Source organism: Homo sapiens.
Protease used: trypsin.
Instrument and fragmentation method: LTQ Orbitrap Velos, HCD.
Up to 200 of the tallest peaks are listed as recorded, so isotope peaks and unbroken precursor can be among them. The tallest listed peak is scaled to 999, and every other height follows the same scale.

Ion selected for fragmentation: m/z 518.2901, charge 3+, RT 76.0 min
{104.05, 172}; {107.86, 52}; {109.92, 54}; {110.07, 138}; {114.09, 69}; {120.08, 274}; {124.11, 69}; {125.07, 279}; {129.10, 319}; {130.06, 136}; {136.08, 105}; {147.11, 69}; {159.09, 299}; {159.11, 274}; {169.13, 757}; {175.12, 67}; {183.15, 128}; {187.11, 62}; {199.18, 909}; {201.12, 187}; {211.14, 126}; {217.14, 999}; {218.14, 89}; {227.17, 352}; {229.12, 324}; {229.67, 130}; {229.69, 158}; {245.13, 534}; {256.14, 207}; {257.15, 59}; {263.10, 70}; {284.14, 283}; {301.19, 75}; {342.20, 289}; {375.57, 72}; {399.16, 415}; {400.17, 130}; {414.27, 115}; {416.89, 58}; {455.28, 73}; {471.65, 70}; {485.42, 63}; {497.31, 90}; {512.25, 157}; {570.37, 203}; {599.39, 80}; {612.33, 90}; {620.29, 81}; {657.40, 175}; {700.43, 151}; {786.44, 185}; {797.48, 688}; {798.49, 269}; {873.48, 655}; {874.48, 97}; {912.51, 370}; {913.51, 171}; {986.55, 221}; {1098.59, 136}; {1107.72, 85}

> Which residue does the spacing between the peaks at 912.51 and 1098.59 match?
Observed 186.08, residue mass 186.08, matched to tryptophan (W).

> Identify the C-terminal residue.
Lysine, written K.

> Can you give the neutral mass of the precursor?
1551.848 Da; that is (m/z − 1.00728) times 3.

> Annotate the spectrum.
y1 +K at 147.11 | y3 +GP at 301.19 | y4 +I at 414.27 | y6 +GK at 599.39 | y7 +T at 700.43 | y8 +P at 797.48 | y9 +D at 912.51 | y10 +W at 1098.59 | b2 +IM at 245.13 | y1-H2O at 129.10 | y7-NH3^2 at 342.20 | a2 at 217.14 | internal-PWD at 399.16 | internal-PTGKI at 497.31 | internal-LPWD at 512.25 | imm M at 104.05 | imm W at 159.09 | a2 13C at 218.14 | internal-PWD 13C at 400.17 | y8 13C at 798.49 | y9 13C at 913.51

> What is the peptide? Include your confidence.
  IMLPWDPTGKIGPK [99%]
Likely co-fragmented peptide: IILDLISESPIKGR (3+), giving y1 at 175.12 | b2 at 227.17 | b4 at 455.28 | y5 at 570.37 | y6 at 657.40 | y7 at 786.44 | y8 at 873.48 | y9 at 986.55